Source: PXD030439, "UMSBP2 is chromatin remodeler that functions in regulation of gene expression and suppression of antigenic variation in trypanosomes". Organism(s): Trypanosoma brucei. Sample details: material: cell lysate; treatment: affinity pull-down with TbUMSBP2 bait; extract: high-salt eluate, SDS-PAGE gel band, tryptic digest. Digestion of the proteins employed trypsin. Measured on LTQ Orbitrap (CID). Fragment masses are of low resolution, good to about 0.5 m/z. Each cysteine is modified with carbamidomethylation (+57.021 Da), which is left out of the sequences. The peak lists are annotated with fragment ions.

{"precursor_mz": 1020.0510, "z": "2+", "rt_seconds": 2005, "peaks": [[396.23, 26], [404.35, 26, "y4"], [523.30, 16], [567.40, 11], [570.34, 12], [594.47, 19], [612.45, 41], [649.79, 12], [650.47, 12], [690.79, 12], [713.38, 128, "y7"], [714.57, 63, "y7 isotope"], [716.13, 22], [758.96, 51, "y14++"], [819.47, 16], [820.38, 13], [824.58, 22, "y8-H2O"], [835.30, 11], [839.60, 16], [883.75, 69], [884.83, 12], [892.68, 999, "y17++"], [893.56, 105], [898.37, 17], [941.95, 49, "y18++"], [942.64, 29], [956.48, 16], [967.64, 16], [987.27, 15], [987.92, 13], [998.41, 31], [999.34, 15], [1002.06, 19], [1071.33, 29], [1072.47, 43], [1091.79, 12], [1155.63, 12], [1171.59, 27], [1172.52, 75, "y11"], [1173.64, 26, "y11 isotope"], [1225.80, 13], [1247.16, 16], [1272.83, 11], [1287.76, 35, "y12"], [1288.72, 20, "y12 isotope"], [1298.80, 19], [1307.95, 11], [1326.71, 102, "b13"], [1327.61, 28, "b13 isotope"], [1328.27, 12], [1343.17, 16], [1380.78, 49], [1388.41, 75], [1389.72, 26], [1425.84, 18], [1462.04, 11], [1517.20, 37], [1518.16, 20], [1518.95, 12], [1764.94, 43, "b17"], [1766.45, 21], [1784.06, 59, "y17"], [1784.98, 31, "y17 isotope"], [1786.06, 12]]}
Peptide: GVVPGIKTDCGLEPLVEGAK - 90%
Modifications: only the fixed ones
Elemental formula: C89H151N23O29S
Theoretical neutral mass: 2038.0769 Da
Error: +5.2 ppm
Share of listed intensity explained: 62%
Cleavages seen: 8 of 19
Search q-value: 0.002
From protein: Fructose-bisphosphate aldolase, glycosomal (ALD, P07752)
Position in protein: 111-130
Protein's organism: Trypanosoma brucei
Measured neutral mass: 2038.087 Da
Residues the ladder does not order: G1-V2, P4-I6, K7-T8, C10-E13, P14-V16, G18-K20